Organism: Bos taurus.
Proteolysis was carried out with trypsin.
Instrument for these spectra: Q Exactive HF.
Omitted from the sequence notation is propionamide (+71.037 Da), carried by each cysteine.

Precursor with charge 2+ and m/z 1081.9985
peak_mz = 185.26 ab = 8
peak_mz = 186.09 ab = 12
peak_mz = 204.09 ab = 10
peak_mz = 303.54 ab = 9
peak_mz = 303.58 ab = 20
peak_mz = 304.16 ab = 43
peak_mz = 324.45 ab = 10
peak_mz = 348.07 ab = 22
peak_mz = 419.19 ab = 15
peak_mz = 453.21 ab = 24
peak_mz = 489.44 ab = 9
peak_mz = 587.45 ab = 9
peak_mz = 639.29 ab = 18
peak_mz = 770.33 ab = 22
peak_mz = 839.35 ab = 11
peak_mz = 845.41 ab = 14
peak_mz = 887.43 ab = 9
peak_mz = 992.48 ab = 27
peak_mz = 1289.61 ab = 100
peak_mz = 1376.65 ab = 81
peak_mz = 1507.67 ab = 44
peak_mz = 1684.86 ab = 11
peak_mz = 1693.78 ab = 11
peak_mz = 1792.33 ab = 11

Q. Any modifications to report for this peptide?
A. Nope.

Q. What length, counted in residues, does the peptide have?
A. Residues: 19.

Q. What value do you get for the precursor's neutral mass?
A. 2161.982 Da, obtained as 2 × (m/z − 1.00728).

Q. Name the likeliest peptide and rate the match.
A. GQLGNWMSPAEFQQAVDER, probability 99%

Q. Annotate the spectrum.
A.
- 304.16: y2
- 419.19: y3
- 845.41: y7
- 992.48: y8
- 1289.61: y11
- 1376.65: y12
- 1507.67: y13
- 1693.78: y14
- 186.09: b2
- 453.21: b5-NH3
- 639.29: b6-NH3
- 770.33: b7-NH3

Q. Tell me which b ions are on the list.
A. b2.

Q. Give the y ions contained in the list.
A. y2, y3, y7, y8, y11, y12, y13 and y14.

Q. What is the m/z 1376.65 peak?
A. m/z 1376.65 is y12: the last 12 residues (SPAEFQQAVDER), charge 1+.